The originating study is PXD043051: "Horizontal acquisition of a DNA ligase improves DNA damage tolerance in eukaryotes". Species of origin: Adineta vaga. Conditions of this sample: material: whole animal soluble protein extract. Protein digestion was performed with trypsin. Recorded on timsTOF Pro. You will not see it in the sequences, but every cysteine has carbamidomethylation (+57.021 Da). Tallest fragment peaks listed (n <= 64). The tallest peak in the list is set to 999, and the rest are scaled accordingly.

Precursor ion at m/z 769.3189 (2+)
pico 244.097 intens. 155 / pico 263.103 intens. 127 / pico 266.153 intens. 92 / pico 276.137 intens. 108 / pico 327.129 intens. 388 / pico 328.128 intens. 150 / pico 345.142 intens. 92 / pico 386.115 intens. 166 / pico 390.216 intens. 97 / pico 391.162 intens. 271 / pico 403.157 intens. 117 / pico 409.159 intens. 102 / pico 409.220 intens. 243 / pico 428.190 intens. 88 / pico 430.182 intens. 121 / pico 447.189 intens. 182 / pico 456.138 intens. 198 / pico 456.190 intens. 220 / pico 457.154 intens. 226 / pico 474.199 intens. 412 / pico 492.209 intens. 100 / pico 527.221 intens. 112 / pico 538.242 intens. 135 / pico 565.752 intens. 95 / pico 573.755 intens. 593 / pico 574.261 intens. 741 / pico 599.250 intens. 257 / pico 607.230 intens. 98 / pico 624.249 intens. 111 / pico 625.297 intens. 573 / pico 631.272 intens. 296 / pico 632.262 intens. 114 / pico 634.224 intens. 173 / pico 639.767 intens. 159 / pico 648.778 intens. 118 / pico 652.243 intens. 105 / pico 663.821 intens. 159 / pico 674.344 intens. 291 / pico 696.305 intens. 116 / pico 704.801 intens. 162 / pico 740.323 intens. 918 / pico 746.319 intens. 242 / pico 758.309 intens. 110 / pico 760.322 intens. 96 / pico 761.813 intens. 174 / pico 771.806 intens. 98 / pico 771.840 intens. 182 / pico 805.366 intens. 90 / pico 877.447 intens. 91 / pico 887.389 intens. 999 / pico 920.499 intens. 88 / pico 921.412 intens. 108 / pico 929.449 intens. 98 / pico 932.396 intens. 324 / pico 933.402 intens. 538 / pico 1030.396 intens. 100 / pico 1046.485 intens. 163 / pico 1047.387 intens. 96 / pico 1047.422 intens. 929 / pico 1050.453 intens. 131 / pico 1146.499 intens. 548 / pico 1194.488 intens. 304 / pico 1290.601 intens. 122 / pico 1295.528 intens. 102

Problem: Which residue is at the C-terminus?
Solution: Arginine, symbol R.

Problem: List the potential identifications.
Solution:
- QNTFCFDSESFR (secure, 99%)

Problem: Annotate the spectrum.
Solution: [(327.13, "b3-NH3"), (409.22, "y3"), (474.20, "b4-NH3"), (625.30, "y5"), (634.22, "b5-NH3"), (639.77, "y10-NH3^2"), (740.32, "y6"), (760.32, "precursor-H2O^2"), (887.39, "y7"), (1030.40, "y8-NH3"), (1047.42, "y8"), (1194.49, "y9"), (1295.53, "y10")]

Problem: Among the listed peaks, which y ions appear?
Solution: y3, y5, y6, y7, y8, y9 and y10.